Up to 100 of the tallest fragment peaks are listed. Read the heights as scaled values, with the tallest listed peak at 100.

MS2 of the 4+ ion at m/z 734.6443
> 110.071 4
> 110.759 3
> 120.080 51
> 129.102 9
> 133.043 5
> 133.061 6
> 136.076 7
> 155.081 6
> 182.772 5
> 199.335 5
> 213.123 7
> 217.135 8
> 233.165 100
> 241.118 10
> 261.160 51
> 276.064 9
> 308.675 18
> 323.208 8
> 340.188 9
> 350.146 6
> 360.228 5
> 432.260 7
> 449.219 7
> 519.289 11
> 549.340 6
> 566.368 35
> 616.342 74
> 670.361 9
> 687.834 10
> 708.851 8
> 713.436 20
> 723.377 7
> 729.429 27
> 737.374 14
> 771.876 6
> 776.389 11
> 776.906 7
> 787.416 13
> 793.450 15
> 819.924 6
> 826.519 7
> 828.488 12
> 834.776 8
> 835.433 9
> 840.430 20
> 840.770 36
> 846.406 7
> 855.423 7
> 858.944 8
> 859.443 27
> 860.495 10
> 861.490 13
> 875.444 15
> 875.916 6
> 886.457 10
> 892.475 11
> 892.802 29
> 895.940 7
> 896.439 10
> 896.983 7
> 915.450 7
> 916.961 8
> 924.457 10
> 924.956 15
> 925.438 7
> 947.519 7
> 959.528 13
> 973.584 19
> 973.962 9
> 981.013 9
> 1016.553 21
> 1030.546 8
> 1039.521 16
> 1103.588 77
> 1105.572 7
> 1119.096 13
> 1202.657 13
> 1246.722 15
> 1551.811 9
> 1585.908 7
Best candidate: FIVGPGENDLTKLPDHVSGMVLPSVSAR (0.90)
Mods: none | Chemical formula: C130H211N35O40S | Calculated monoisotopic mass: 2934.5273 Da | Precursor error: +7.1 ppm | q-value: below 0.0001 | Neutral mass: 2934.548 Da | Residues the ladder does not order: F1-I2, P5-L10, K12-L13, P14-D15, V25-R28
Peak labels: 432.260 [y4+], 519.289 [y5+], 616.342 [y6+], 308.675 [y6++], 729.429 [y7+], 828.488 [y8+], 959.528 [y9+], 1016.553 [y10+], 1103.588 [y11+], 1202.657 [y12+], 670.361 [y13++], 1551.811 [y15+], 776.389 [y15++], 896.983 [y17++], 947.519 [y18++], 840.430 [y24+++], 859.443 [y25+++], 892.475 [y26+++], 261.160 [b2+], 360.228 [b3+], 835.433 [b24+++], 858.944 [b16-NH3++], 233.165 [a2+], 155.081 [int(GP)], 350.146 [int(PDH)], 110.071 [imm(H)], 120.080 [imm(F)], 840.770 [y24+++ isotope], 892.802 [y26+++ isotope]

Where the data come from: Species sampled: Toxoplasma gondii ME49. Conditions of this sample: strain: ME49; extract: in-gel tryptic digest. Proteolysis: trypsin. Data were collected on Orbitrap Eclipse.